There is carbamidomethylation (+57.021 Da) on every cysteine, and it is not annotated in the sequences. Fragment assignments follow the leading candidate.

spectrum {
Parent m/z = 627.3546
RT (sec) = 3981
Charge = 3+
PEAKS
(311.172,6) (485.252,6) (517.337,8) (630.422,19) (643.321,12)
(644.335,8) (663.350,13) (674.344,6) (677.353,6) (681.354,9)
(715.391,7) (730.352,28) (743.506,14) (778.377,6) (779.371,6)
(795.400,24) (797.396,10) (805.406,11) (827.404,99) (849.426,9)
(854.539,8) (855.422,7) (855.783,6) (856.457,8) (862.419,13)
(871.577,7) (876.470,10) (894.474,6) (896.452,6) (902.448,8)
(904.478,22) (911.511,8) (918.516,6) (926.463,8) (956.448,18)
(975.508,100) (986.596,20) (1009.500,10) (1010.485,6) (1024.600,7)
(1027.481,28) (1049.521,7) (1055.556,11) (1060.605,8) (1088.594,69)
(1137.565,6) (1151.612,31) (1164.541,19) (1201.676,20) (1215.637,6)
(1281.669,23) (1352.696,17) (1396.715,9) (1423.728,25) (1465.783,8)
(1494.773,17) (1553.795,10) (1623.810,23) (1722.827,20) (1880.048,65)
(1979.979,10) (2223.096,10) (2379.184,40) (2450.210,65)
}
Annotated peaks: 517.337 = y4, 630.422 = y5, 743.506 = y6, 871.577 = y7, 986.596 = y8, 681.354 = b7, 795.400 = b8, 894.474 = b9, 1009.500 = b10, 1137.565 = b11, 854.539 = y7-NH3, 663.350 = b7-H2O, 778.377 = b8-NH3, 876.470 = b9-H2O, 1880.048 = prec
Best match: (-17.03)-QAGVKVDNVDQLIEKLK
Probability: 0.90
Other possibilities: none found
Modifications: cyclisation to pyroglutamate on the N-terminus
Molecular formula: C83H142N22O27
Calculated mass: 1879.0415 Da
Bonds covered: 7 of 16
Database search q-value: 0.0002
From protein: Probable electron transfer flavoprotein subunit beta (CAALFM_CR09510CA, A0A1D8PTZ6)
Protein positions: 245-261
Probably co-isolated: LM(+15.99)SRPFGVALLIAGVDKEKGPQLYHAEPSGTFYR (6+, m/z 628.17): 485.252 = y3, 643.321 = y5, 730.352 = y6, 805.406 = b7, 827.404 = y7, 904.478 = b8, 956.448 = y8, 975.508 = b9, 1088.594 = b10, 1201.676 = b11, 1722.827 = y15, 1979.979 = y17, 2223.096 = y19, 2379.184 = y21, 2450.210 = y22

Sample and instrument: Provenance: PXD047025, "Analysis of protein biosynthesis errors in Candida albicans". The sample under study is from Candida albicans. Glass-bead lysis, then 12% SDS-PAGE with 8 gel fractions per lane and in-gel tryptic digestion. C18 nanoLC with a 92 min gradient on a Q Exactive, DDA top-10 HCD. Reinjections used exclusion lists of the most abundant peptides. Experimental condition: strain: T0; genotype: wild type; material: cells; medium: YPD; time: exponential phase (OD 1.0-1.5). Protease: trypsin. Source instrument: Q Exactive.